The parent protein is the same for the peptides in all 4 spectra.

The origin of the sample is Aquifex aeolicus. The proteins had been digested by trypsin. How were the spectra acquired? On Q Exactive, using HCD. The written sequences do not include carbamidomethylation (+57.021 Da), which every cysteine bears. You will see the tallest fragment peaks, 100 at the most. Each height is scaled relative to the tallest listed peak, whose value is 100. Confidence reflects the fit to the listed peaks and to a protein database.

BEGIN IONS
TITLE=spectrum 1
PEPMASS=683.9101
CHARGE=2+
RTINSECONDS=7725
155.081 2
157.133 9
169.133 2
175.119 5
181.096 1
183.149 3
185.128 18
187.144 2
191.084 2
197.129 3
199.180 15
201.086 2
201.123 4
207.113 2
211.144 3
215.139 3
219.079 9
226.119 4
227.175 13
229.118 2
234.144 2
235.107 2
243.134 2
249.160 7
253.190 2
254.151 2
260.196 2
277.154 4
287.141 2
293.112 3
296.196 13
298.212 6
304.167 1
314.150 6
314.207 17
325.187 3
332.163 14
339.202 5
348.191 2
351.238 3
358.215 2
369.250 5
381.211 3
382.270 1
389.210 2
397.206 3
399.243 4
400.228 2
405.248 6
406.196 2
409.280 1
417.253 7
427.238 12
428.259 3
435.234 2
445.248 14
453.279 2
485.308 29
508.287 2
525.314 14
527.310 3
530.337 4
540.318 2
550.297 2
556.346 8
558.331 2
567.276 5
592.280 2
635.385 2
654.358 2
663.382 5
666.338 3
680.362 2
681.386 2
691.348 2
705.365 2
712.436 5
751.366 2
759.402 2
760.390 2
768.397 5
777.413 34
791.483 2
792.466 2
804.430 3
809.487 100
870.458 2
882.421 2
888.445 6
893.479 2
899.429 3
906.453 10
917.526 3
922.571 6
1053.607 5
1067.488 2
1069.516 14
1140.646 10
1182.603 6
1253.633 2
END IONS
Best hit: LLSMIPGVAPQLK
Estimated confidence: firm
Marked peaks: 260.196 = y2; 485.308 = y4; 556.346 = y5; 712.436 = y7; 809.487 = y8; 405.248 = y8++; 922.571 = y9; 1053.607 = y10; 527.310 = y10++; 1140.646 = y11; 227.175 = b2; 314.207 = b3; 445.248 = b4; 558.331 = b5; 792.466 = y8-NH3; 453.279 = y9-NH3++; 296.196 = b3-H2O; 427.238 = b4-H2O; 540.318 = b5-H2O; 199.180 = a2; 417.253 = a4; 530.337 = a5; 155.081 = int(PG); 183.149 = int(IP-CO); 191.084 = int(SM-CO); 201.123 = int(LS); 211.144 = int(IP); 219.079 = int(SM); 226.119 = int(PQ); 254.151 = int(PGV); 314.150 = int(LSM-H2O); 325.187 = int(PGVA); 332.163 = int(LSM); 339.202 = int(PQL); 550.297 = int(PGVAPQ)
Probably mixed in: LALYEPLGEFSK, 2+, precursor 683.87. Ions: 185.128 = b2; 234.144 = y2; 298.212 = b3; 381.211 = y3; 567.276 = y5; 680.362 = y6; 777.413 = y7; 906.453 = y8; 1069.516 = y9; 1182.603 = y10; 1253.633 = y11

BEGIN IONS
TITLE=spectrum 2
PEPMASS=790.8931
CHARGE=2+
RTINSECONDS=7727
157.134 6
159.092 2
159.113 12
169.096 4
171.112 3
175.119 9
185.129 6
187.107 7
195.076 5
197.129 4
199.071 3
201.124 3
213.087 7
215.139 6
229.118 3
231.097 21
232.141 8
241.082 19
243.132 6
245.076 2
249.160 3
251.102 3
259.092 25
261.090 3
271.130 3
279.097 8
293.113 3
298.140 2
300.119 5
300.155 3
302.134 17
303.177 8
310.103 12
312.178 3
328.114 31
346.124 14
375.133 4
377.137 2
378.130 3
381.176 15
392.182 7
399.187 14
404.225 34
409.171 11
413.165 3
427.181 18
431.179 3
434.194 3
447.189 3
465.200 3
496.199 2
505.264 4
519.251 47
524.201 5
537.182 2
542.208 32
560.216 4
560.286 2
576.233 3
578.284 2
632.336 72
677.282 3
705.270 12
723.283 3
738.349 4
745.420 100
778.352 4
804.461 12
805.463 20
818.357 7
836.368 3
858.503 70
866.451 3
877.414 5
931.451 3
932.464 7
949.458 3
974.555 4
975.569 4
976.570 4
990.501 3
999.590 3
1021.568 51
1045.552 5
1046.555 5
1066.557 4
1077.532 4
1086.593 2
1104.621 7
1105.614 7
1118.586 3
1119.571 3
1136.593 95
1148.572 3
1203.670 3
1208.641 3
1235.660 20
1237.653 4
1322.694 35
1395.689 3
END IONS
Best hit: EESVDYLLLDTAGR
Estimated confidence: firm
Marked peaks: 175.119 = y1; 232.141 = y2; 303.177 = y3; 404.225 = y4; 519.251 = y5; 632.336 = y6; 745.420 = y7; 858.503 = y8; 1021.568 = y9; 1136.593 = y10; 1235.660 = y11; 1322.694 = y12; 259.092 = b2; 346.124 = b3; 560.216 = b5; 723.283 = b6; 836.368 = b7; 949.458 = b8; 1118.586 = y10-H2O; 1119.571 = y10-NH3; 560.286 = y10-NH3++; 241.082 = b2-H2O; 328.114 = b3-H2O; 427.181 = b4-H2O; 542.208 = b5-H2O; 705.270 = b6-H2O; 818.357 = b7-H2O; 231.097 = a2; 159.113 = int(SV-CO); 169.096 = int(SV-H2O); 187.107 = int(SV); 201.124 = int(LD-CO); 229.118 = int(LD); 251.102 = int(DY-CO); 279.097 = int(DY); 302.134 = int(SVD); 392.182 = int(DYL); 431.179 = int(ESVD); 465.200 = int(SVDY); 505.264 = int(DYLL)

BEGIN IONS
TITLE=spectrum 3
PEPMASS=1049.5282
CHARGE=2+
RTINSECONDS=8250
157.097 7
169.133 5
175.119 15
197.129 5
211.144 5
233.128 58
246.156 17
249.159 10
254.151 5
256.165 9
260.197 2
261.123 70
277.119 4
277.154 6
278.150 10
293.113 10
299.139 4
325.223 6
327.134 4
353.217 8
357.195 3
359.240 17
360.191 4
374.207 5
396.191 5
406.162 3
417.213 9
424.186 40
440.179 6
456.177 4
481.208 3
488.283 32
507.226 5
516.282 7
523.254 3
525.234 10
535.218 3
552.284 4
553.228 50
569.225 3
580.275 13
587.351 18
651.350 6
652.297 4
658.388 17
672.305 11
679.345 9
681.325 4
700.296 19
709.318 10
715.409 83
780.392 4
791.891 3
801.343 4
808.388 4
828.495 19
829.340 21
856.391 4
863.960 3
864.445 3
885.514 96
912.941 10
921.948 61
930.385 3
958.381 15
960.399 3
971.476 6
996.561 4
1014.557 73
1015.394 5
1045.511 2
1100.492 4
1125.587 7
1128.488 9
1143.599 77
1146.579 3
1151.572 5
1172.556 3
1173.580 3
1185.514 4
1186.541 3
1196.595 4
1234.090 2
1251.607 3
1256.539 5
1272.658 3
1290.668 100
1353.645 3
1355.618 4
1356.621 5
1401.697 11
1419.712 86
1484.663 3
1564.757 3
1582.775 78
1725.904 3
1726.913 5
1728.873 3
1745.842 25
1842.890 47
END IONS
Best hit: VGVPYYEFEEGLGAVEIAR
Estimated confidence: firm
Marked peaks: 175.119 = y1; 246.156 = y2; 359.240 = y3; 488.283 = y4; 587.351 = y5; 658.388 = y6; 715.409 = y7; 828.495 = y8; 885.514 = y9; 1014.557 = y10; 1143.599 = y11; 1290.668 = y12; 1419.712 = y13; 1582.775 = y14; 791.891 = y14++; 1745.842 = y15; 1842.890 = y16; 921.948 = y16++; 971.476 = y17++; 157.097 = b2; 256.165 = b3; 353.217 = b4; 516.282 = b5; 679.345 = b6; 808.388 = b7; 1125.587 = y11-H2O; 1272.658 = y12-H2O; 1401.697 = y13-H2O; 1564.757 = y14-H2O; 912.941 = y16-H2O++; 325.223 = a4; 651.350 = a6; 780.392 = a7; 169.133 = int(VP-CO); 197.129 = int(VP); 233.128 = int(PY-CO); 254.151 = int(GVP); 261.123 = int(PY); 277.119 = int(EF); 293.113 = int(YE); 299.139 = int(YY-CO); 327.134 = int(YY); 360.191 = int(VPY); 406.162 = int(EFE); 417.213 = int(GVPY); 424.186 = int(PYY); 440.179 = int(YEF); 456.177 = int(YYE); 523.254 = int(VPYY); 553.228 = int(PYYE); 569.225 = int(YEFE); 700.296 = int(PYYEF); 829.340 = int(PYYEFE)

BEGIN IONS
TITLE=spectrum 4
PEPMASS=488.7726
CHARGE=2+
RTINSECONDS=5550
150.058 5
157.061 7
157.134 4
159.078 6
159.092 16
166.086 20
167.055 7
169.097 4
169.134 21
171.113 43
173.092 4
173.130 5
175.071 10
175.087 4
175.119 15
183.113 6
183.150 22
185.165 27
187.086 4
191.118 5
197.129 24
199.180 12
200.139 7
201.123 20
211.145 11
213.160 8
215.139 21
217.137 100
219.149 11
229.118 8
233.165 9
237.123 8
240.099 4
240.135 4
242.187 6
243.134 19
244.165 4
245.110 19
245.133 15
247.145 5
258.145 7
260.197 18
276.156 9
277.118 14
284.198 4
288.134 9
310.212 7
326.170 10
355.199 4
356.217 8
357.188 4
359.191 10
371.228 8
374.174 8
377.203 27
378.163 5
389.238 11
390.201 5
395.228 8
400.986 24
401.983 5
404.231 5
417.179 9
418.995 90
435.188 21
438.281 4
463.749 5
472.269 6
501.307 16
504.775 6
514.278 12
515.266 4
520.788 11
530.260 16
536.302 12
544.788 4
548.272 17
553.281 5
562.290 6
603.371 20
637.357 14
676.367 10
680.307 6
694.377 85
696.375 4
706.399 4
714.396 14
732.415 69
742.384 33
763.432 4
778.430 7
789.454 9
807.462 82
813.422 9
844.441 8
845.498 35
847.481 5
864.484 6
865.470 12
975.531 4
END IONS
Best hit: MLELLTEK
Estimated confidence: firm
Marked peaks: 276.156 = y2; 377.203 = y3; 603.371 = y5; 732.415 = y6; 845.498 = y7; 245.133 = b2; 374.174 = b3; 258.145 = y2-H2O; 359.191 = y3-H2O; 217.137 = a2; 356.217 = int(LEL)

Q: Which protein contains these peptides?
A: Signal recognition particle protein (ffh, O67615).

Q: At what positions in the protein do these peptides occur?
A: MLELLTEK (1-8), VGVPYYEFEEGLGAVEIAR (149-167), EESVDYLLLDTAGR (175-188), LLSMIPGVAPQLK (343-355).

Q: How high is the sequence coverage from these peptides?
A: Coverage: 54 of 454 residues, 12%.